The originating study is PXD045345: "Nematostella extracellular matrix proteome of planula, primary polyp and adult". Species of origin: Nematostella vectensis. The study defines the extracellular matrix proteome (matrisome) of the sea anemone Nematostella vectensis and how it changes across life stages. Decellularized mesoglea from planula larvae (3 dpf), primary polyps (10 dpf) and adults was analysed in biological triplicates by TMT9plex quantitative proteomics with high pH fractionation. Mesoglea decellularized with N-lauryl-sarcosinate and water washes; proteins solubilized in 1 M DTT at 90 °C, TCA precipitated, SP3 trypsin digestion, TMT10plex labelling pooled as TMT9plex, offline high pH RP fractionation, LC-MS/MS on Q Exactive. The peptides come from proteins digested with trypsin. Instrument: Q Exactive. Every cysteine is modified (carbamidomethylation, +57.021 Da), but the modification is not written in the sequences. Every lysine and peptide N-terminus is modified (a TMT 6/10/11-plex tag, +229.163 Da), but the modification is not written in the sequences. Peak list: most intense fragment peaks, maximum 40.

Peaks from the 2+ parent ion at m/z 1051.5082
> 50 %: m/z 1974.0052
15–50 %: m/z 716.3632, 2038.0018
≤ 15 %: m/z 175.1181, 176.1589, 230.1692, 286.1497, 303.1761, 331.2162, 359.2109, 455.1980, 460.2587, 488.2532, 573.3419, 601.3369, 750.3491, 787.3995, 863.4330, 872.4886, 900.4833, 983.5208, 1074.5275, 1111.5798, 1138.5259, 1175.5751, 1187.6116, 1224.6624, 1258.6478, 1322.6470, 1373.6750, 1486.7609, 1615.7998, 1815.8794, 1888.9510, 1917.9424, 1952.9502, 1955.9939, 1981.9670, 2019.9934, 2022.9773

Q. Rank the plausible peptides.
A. EELDAIM(+15.99)QIYNSM(+15.99)QR - very high, 99%

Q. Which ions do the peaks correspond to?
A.
175.1181,y1
303.1761,y2
359.2109,b1
488.2532,b2
601.3369,b3
716.3632,b4
787.3995,b5
900.4833,b6
1175.5751,b8
286.1497,y2-NH3
750.3491,y6-CH4SO
863.4330,y7-CH4SO
1138.5259,y9-CH4SO
1322.6470,y11-CH4SO
983.5208,b7-CH4SO
1111.5798,b8-CH4SO
1224.6624,b9-CH4SO
331.2162,a1
460.2587,a2
573.3419,a3
872.4886,a6
230.1692,cleaved tag

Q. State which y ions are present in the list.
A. y1 and y2.

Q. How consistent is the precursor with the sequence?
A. Theory gives m/z 1051.5084; the error is then -0.2 ppm.